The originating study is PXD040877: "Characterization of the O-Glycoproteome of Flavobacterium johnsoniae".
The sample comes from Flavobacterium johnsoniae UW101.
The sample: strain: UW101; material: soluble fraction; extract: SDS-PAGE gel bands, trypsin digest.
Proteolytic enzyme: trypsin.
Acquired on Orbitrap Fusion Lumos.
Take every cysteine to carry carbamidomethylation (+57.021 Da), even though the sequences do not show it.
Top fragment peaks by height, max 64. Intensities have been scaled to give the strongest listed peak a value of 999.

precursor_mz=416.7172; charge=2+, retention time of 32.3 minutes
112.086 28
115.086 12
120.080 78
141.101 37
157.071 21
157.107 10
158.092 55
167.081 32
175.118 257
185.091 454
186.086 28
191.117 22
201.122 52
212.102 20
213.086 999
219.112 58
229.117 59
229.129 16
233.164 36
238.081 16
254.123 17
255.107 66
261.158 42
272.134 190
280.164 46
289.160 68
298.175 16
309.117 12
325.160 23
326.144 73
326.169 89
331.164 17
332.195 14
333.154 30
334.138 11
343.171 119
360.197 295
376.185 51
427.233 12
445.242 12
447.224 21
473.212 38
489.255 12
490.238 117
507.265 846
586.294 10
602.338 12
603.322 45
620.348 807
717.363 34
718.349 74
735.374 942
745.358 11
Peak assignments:
175.12  y_1 +R
289.16  y_2 +N
360.20  y_3 +A
507.27  y_4 +F
620.35  y_5 +I
735.37  y_6 +D
213.09  b_2 +PD
326.17  b_3 +I
157.11  y_1-H2O
158.09  y_1-NH3
272.13  y_2-NH3
343.17  y_3-NH3
489.26  y_4-H2O
490.24  y_4-NH3
603.32  y_5-NH3
717.36  y_6-H2O
718.35  y_6-NH3
185.09  a_2
298.18  a_3
186.09  internal-AN
191.12  internal-FA-CO
201.12  internal-DI-CO
219.11  internal-FA
229.12  internal-DI
233.16  internal-IF-CO
261.16  internal-IF
332.20  internal-IFA
333.15  internal-FAN
376.19  internal-DIF
447.22  internal-DIFA
112.09  Imm-R-NH3
120.08  Imm-F
Assignment: PDIFANR, 0.99
Formula: C37H57N11O11 | Calculated mass: 831.4239 Da | Backbone bonds with an ion: 6 of 6 | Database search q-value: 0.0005 | Source protein: Multifunctional fusion protein (secDF, A5FHP4) | Location: 148-154 | Observed mass: 831.420 Da | Stretches of unproven order: none